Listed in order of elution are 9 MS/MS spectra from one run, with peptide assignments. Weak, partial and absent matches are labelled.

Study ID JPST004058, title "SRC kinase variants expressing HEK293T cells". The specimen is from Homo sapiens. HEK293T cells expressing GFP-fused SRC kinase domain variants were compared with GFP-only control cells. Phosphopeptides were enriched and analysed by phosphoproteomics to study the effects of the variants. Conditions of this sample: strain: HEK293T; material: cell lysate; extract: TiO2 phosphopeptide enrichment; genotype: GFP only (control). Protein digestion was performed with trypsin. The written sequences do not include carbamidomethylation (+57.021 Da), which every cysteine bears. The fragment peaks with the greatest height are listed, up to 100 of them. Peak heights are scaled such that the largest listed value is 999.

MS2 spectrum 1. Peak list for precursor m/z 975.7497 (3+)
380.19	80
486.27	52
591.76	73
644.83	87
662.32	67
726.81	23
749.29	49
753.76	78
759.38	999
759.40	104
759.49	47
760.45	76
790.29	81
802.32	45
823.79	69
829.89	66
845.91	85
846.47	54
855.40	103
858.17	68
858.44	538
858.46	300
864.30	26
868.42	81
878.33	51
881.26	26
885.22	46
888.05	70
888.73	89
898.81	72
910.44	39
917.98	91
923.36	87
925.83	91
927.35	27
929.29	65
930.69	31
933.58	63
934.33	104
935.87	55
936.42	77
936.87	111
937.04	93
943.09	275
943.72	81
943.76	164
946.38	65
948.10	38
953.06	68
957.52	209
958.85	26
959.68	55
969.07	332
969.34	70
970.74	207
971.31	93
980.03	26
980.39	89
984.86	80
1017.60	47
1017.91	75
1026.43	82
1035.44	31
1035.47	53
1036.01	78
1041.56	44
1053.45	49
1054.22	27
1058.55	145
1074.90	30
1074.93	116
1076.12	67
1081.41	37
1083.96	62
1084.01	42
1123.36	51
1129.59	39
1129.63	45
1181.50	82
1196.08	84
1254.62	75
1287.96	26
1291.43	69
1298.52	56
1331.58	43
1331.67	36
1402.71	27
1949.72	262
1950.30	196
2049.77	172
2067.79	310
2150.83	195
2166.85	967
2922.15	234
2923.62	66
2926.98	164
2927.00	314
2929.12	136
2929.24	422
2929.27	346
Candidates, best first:
- S[Phospho]PS[Phospho]PGPNHTSNSSNASNATVVPQNSSAR | very low, 25%
- S[Phospho]PSPGPNHTSNSS[Phospho]NASNATVVPQNSSAR | very low, 15%
- S[Phospho]PSPGPNHTS[Phospho]NSSNASNATVVPQNSSAR | very low, 10%
- S[Phospho]PSPGPNHTSNS[Phospho]SNASNATVVPQNSSAR | very low, 10%
The fragments leave the site open.
Interpreted peaks, taking the likeliest candidate:
380.19,y7 2+
662.32,y6
749.29,b15-H3PO4 2+
753.76,b14-H2O 2+
759.38,y7
858.44,y8
898.81,b17 2+
925.83,b18-NH3 2+
934.33,b18 2+
935.87,b19-H3PO4 2+
943.09,precursor-H3PO4 3+
957.52,y9
984.86,b19 2+
1058.55,y10
1074.93,b21-H2O 2+
1129.59,y11
2049.77,b20-H2O
2067.79,b20
2166.85,b21

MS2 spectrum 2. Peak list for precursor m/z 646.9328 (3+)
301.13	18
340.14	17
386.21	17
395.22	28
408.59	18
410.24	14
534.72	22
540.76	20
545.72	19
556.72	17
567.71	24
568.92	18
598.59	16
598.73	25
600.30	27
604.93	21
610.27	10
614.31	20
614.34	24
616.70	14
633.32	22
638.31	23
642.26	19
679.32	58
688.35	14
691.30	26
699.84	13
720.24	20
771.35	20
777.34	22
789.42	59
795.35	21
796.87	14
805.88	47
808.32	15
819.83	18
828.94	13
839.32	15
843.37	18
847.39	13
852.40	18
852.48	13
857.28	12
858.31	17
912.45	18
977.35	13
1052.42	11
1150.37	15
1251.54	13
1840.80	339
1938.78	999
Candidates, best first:
- HYS[Phospho]DHWEDERLESR | high, 85%
Chemical formula: C79H112N25O31P; Theoretical neutral mass: 1937.7694 Da
Interpreted peaks:
301.13,b2
386.21,y6-H2O 2+
395.22,y6 2+
789.42,y6
808.32,b6-H3PO4
819.83,y12 2+
839.32,b12 2+
1150.37,b8
1938.78,precursor

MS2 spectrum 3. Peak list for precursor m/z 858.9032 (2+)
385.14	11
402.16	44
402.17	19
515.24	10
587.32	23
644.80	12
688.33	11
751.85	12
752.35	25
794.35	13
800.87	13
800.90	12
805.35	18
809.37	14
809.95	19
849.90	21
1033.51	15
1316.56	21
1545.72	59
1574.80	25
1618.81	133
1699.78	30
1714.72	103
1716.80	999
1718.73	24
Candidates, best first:
- VDNLTYRTS[Phospho]PDSLR | very low, 35%
- VDNLT[Phospho]YRTSPDSLR | very low, 10%
- VDNLTY[Phospho]RTSPDSLR | very low, 10%
- VDNLTYRT[Phospho]SPDSLR | very low, 5%
The fragments leave the site open.
Interpreted peaks, taking the likeliest candidate:
587.32,y5
688.33,b6-H2O
751.85,y12 2+
800.87,y13-NH3 2+
809.37,y13 2+
849.90,precursor-H2O 2+
1716.80,precursor

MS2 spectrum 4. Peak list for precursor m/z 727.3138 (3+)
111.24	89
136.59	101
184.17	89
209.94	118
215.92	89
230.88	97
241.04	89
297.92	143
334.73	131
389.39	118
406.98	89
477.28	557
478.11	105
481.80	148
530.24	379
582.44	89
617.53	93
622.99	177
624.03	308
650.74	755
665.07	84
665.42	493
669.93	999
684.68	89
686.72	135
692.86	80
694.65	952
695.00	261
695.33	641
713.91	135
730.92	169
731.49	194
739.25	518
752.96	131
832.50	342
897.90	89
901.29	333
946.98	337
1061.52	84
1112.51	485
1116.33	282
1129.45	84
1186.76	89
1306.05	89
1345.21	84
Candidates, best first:
- NDREY[Phospho]DSGDTDEIIAMKK | low, 55%
Interpreted peaks:
477.28,y4
694.65,precursor-H3PO4 3+
739.25,b12 2+
832.50,y7

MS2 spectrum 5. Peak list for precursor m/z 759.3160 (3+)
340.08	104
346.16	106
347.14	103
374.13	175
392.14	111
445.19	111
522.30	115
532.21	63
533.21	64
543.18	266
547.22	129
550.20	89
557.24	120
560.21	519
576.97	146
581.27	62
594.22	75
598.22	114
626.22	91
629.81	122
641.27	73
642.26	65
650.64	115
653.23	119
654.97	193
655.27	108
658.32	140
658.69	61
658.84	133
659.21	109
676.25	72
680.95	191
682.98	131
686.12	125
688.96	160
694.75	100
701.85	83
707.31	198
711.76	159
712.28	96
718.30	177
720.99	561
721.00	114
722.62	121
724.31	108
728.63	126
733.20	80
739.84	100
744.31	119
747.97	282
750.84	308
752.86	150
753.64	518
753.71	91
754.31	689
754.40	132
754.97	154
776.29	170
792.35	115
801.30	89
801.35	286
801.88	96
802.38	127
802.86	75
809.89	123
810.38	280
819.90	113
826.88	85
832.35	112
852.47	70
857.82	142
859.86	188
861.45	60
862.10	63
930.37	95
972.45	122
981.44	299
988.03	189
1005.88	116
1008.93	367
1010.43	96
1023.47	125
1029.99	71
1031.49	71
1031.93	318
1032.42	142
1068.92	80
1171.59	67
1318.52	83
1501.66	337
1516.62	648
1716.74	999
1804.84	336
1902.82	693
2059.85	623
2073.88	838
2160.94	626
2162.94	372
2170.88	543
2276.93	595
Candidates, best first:
- DSGNWDTSGSELS[Phospho]EGELEKR | high, 90%
- DSGNWDTSGS[Phospho]ELSEGELEKR | very low, 10%
The fragments leave the site open.
Chemical formula: C89H139N26O42P; Theoretical neutral mass: 2274.9278 Da
Interpreted peaks, taking the likeliest candidate:
374.13,b4
543.18,b5-NH3
560.21,b5
658.32,y12-H3PO4 2+
701.85,y13-H3PO4 2+
707.31,y12 2+
750.84,y13 2+
753.64,precursor-NH3 3+
776.29,b7
792.35,y14-H2O 2+
801.35,y14 2+
809.89,y15-H3PO4 2+
1008.93,y17 2+
1010.43,y8-NH3
1171.59,y10-H3PO4
1318.52,b13-H3PO4
1716.74,y15
1804.84,y16-H3PO4
1902.82,y16
2073.88,y18
2160.94,y19

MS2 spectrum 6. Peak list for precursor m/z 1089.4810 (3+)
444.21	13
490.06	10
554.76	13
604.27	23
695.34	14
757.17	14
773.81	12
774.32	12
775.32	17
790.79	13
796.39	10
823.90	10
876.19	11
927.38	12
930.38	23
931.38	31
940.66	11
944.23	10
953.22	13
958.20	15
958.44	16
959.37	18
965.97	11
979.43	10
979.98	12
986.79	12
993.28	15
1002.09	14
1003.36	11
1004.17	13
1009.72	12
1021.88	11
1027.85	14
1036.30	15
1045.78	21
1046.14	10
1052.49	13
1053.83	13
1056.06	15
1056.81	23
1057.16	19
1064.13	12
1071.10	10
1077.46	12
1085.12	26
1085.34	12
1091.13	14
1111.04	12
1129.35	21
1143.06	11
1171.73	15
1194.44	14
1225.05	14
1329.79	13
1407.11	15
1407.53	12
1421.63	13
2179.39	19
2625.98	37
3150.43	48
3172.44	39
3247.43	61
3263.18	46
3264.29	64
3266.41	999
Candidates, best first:
- RNSVDTATSSSLSTPSEPLS[Phospho]PTSS[Phospho]LGEERN | very low, 20%
- RNSVDTATSSSLSTPSEPLS[Phospho]PTS[Phospho]SLGEERN | very low, 20%
- RNSVDTATSSSLSTPSEPLS[Phospho]PT[Phospho]SSLGEERN | very low, 5%
The fragments leave the site open.
Interpreted peaks, taking the likeliest candidate:
604.27,y5
695.34,b14-H2O 2+
773.81,y13 2+
796.39,b16 2+
930.38,y16 2+
965.97,b19 2+
1056.81,precursor-H3PO4 3+
1143.06,b23-H3PO4 2+
3266.41,precursor

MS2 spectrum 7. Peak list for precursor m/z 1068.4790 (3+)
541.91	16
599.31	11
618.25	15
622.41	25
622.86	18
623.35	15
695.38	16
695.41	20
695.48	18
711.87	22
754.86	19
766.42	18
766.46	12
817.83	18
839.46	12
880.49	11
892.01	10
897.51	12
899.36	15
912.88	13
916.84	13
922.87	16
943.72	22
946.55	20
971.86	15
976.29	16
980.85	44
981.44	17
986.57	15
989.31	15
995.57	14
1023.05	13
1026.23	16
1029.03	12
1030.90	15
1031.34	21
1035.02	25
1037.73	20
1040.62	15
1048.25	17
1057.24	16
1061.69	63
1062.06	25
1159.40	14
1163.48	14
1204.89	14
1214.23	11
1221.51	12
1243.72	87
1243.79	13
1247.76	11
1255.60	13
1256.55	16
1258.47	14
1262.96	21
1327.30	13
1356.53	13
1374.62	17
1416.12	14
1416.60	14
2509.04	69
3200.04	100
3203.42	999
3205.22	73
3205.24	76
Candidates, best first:
- AEPASPDS[Phospho]PKGSSETET[Phospho]EPPVALAPGPAPTR | very low, 10%
- AEPAS[Phospho]PDS[Phospho]PKGSSETETEPPVALAPGPAPTR | very low, 10%
- AEPAS[Phospho]PDSPKGSSETET[Phospho]EPPVALAPGPAPTR | very low, 5%
- AEPASPDS[Phospho]PKGSS[Phospho]ETETEPPVALAPGPAPTR | very low, 5%
The fragments leave the site open.
Interpreted peaks, taking the likeliest candidate:
695.38,y7
766.42,y8
971.86,b18-H2O 2+
980.85,b18 2+
1243.72,y13
1374.62,y26 2+
1416.12,b28 2+
2509.04,b24
3203.42,precursor

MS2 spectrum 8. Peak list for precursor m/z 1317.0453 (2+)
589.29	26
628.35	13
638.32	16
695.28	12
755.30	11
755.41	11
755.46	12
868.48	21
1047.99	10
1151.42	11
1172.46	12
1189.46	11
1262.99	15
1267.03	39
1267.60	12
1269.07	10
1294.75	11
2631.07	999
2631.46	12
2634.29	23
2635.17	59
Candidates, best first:
- GSVS[Phospho]ETIVIDDEEDMETNQGQEK | very low, 20%
- GS[Phospho]VSETIVIDDEEDMETNQGQEK | very low, 20%
- GSVSET[Phospho]IVIDDEEDMETNQGQEK | very low, 15%
The fragments leave the site open.
Interpreted peaks, taking the likeliest candidate:
589.29,y5
755.41,b8-H3PO4
868.48,b9-H3PO4

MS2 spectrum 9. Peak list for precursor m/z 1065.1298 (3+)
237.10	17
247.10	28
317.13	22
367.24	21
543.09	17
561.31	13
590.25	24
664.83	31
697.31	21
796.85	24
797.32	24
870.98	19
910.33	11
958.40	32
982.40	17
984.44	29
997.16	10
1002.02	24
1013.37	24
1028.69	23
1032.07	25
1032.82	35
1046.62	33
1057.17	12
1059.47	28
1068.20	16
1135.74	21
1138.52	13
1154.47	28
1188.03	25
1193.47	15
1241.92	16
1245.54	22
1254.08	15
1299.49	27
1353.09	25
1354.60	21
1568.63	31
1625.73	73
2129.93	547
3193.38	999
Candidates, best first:
- MDIETNDTFSDEAVPESSKIS[Phospho]QENEIGK | very low, 30%
- MDIETNDTFSDEAVPESS[Phospho]KISQENEIGK | very low, 15%
- MDIETNDTFSDEAVPES[Phospho]SKISQENEIGK | very low, 15%
The fragments leave the site open.
Interpreted peaks, taking the likeliest candidate:
590.25,b5
1188.03,y21 2+
1245.54,y22 2+
1353.09,y24 2+
1568.63,b14
1625.73,y14
3193.38,precursor